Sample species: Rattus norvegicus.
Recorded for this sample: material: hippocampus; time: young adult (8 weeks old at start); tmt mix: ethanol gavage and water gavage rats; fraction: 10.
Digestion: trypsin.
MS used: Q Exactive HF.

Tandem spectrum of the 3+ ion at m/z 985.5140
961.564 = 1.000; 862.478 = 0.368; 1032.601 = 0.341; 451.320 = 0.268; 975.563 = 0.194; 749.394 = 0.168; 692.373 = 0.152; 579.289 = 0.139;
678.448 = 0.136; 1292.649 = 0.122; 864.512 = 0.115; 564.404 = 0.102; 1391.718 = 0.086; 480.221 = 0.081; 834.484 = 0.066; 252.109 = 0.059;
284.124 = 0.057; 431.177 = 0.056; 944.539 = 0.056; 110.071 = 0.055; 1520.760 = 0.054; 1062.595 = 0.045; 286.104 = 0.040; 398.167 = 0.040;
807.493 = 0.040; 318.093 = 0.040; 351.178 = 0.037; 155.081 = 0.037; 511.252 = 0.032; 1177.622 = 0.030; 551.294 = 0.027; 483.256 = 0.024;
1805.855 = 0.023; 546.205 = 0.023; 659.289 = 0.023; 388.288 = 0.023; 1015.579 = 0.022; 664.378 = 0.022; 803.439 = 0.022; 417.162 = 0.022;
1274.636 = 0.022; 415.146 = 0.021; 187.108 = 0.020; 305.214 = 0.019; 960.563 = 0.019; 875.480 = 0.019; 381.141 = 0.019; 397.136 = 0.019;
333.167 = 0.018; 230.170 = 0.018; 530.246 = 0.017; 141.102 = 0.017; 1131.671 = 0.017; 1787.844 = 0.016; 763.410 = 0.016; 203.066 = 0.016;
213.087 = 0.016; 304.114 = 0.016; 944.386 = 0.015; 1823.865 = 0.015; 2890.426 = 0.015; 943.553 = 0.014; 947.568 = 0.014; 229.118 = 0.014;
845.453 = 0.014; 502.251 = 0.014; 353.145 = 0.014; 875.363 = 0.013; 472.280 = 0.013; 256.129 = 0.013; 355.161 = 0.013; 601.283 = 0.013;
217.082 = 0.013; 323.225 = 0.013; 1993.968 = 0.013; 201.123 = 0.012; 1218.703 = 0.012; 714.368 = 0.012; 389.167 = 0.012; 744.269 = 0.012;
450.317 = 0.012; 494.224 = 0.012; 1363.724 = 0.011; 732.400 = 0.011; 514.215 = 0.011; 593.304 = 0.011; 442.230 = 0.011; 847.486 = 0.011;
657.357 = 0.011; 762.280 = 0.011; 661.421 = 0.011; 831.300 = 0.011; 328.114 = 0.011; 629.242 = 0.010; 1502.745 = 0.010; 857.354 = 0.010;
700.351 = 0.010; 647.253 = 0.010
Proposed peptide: HNVEVLGILSDDVETDSVAPGENLK(tmtpro)
Match probability: 99%
PTMs: a TMTpro tag on K25 | Calculated mass: 2953.5205 Da | Precursor error: -0.1 ppm | Matched intensity: 88% | Bond coverage: 22 of 24 | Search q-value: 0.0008 | Protein: G1 to S phase transition 1 (Gspt1, M0RC00) | Residues: 476-500 | Residues the ladder does not order: H1-N2, T15-D16
Matched peaks: imm H 110.071, int. PG 155.081, int. SV 187.108, int. LS 201.123, int. SD 203.066, int. TD 217.082, int. VE 229.118, b2 252.109, int. PGE 284.124, int. TDS-H2O 286.104, int. TDS 304.114, whole tag 305.214, int. SDD 318.093, b3-H2O 333.167, b3 351.178, int. APGE 355.161, int. PGEN 398.167, int. SDDV 417.162, int. LSDD 431.177, int. NVEV 442.230, y1 451.320, y6-H2O^2+ 472.280, b4 480.221, int. PGENL 511.252, a5 551.294, y2 564.404, b5 579.289, y3-NH3 661.421, a6 664.378, y3 678.448, b6 692.373, b7 749.394, y4 807.493, a8 834.484, b8-NH3 845.453, y5-NH3 847.486, b8 862.478, y5 864.512, y6-H2O 943.553, y6-NH3 944.539, a9 947.568, y6 961.564, b9 975.563, y7-NH3 1015.579, y7 1032.601, b10 1062.595, y8 1131.671, b11 1177.622, y9 1218.703, b12-H2O 1274.636, b12 1292.649, a13 1363.724, b13 1391.718, b14-H2O 1502.745, b14 1520.760, b17-H2O 1805.855, b17 1823.865, b19 1993.968